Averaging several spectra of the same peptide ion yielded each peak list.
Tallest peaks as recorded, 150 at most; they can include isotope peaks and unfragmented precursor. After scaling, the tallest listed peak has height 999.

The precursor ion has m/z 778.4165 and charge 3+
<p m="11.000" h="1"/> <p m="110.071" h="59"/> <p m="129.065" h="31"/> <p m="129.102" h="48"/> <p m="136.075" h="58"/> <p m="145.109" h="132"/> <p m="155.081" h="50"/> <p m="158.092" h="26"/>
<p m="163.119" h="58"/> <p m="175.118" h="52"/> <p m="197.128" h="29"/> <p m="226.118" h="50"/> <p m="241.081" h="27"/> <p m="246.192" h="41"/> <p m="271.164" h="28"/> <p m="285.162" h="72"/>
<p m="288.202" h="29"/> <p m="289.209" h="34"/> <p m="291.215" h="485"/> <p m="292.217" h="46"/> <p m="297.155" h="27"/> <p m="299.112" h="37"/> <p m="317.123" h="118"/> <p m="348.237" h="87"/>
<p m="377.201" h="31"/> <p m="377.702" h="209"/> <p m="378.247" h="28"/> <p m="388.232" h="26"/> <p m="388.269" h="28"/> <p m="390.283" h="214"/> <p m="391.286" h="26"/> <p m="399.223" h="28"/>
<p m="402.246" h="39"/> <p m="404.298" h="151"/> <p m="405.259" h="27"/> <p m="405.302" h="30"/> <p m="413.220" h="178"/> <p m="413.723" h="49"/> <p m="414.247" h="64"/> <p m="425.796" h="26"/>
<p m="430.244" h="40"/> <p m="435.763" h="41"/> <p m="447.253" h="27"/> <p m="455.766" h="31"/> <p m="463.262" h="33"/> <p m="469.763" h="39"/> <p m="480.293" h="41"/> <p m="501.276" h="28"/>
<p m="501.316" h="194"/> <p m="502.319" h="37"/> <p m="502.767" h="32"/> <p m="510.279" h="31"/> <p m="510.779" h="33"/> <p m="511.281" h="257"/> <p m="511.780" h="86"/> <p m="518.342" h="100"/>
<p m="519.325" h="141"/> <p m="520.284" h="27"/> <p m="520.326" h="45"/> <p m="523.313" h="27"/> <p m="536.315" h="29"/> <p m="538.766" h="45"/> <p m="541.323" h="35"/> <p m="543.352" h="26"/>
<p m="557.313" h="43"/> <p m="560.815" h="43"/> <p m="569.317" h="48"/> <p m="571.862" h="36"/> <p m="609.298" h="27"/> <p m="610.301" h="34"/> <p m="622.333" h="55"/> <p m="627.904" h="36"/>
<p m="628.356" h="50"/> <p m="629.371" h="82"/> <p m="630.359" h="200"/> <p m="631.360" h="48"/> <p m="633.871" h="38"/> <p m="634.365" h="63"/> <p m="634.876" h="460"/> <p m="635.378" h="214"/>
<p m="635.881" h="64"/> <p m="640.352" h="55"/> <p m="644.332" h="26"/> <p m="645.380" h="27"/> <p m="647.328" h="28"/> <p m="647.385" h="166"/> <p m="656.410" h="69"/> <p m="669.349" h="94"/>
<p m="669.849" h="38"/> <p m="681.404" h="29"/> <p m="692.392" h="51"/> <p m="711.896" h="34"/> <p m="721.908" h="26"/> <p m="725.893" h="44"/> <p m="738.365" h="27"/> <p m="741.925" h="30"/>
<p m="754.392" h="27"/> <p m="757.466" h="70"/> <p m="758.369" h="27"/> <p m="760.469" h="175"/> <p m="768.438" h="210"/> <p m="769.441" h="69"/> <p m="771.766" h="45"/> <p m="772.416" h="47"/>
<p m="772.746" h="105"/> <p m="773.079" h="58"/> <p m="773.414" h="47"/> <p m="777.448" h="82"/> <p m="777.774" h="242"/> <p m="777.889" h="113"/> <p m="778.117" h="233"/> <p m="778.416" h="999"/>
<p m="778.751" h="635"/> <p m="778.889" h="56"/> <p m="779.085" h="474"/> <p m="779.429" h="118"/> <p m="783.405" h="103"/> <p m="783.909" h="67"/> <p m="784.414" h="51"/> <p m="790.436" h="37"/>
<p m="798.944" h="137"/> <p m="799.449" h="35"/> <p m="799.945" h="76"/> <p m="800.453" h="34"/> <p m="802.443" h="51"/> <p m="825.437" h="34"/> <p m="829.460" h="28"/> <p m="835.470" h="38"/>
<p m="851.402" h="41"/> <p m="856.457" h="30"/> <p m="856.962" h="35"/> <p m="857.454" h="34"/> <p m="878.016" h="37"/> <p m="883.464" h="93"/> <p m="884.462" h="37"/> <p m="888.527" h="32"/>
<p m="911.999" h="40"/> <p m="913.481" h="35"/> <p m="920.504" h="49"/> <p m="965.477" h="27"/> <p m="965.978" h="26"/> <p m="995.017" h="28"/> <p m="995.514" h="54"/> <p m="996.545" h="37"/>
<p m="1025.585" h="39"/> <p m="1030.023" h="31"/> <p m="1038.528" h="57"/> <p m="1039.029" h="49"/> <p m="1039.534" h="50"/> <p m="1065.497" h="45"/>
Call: (itraq4)-ISYNDNVDK(itraq4)LDSYNLK(itraq4)
Assignment confidence: 99%
Could also be: none close
Modifications: an iTRAQ 4-plex tag on the N-terminus, an iTRAQ 4-plex tag on K9 and an iTRAQ 4-plex tag on K16
Molecular formula: C95[13C]9H165N24[15N]3O33
Calculated mass: 2332.2276 Da
Cleavages seen: 15 of 15
Order not shown by the fragments: none
Peak annotations: imm(Y) 136.075; intact tag 145.109; y1 291.215; y1 M+1 292.217; y2 404.298; y2 M+1 405.302; a3 480.293; y3-NH3 501.316; y3-NH3 M+1 502.319; y3 518.342; b4 622.333; y8++ 634.876; y8++ M+1 635.378; y8++ M+2 635.881; b9++ 669.349; b9++ M+1 669.849; y4 681.404; y9++ 692.392; b10++ 725.893; y10++ 741.925; y5 768.438; y5 M+1 769.441; p-H2O+++ 772.416; p-NH3+++ 772.746; p-NH3+++ M+1 773.079; p-NH3+++ M+2 773.414; p+++ 778.416; p+++ M+1 778.751; p+++ M+2 779.085; p+++ M+3 779.429; b11++ 783.405; b11++ M+1 783.909; b11++ M+2 784.414; y11-NH3++ 790.436; y11++ 798.944; y11++ M+1 799.449; b6 851.402; y12++ 856.457; y12++ M+1 856.962; y12++ M+2 857.454; y6 883.464; y6 M+1 884.462; y13++ 913.481; b14++ 965.477; b14++ M+1 965.978; y14++ 995.017; y14++ M+1 995.514; y7 996.545; y15-NH3++ 1030.023; y15++ 1038.528; y15++ M+1 1039.029; y15++ M+2 1039.534; b8 1065.497

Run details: Organism of origin: Plasmodium falciparum. Dissociation method: HCD.